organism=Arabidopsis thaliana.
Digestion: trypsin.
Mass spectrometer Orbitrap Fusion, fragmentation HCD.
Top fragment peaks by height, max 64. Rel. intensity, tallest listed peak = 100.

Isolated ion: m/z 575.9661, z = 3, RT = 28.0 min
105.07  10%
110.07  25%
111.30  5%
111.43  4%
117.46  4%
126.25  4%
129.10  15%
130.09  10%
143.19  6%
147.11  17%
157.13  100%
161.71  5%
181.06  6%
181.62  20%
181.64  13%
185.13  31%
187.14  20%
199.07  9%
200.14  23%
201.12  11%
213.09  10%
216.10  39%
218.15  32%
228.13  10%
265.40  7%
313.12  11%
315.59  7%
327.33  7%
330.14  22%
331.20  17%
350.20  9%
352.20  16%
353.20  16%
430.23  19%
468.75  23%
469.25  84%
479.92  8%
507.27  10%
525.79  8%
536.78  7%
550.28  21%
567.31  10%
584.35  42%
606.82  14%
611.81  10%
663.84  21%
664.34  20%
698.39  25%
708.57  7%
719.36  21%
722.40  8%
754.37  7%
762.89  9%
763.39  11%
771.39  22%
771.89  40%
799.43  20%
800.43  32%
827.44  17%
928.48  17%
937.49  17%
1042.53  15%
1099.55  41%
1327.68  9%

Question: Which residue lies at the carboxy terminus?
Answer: Lysine, K.

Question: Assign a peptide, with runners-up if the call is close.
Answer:
1. ALSQNLGNTENPRPSK [0.99]

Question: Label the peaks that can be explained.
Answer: y_1 (147.11) | y_3 (331.20) | y_5 (584.35) | y_6 (698.39) | y_7 (827.44) | y_8 (928.48) | y_9 (1042.53) | y_10 (1099.55) | y_10++ (550.28) | y_11++ (606.82) | y_12++ (663.84) | y_14++ (771.39) | b_2 (185.13) | y_1-H2O (129.10) | y_1-NH3 (130.09) | y_13-NH3++ (719.36) | a_2 (157.13) | int SQN (330.14) | y_14++ iso1 (771.89)

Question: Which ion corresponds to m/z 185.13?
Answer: m/z 185.13, ion b_2, the first 2 residues (AL), charge 1+.

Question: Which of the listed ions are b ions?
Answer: b2.

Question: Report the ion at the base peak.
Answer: m/z 157.13 = a_2; the first 2 residues (AL), charge 1+, minus CO.

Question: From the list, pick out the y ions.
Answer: y1, y3, y5, y6, y7, y8, y9, y10, y11, y12 and y14.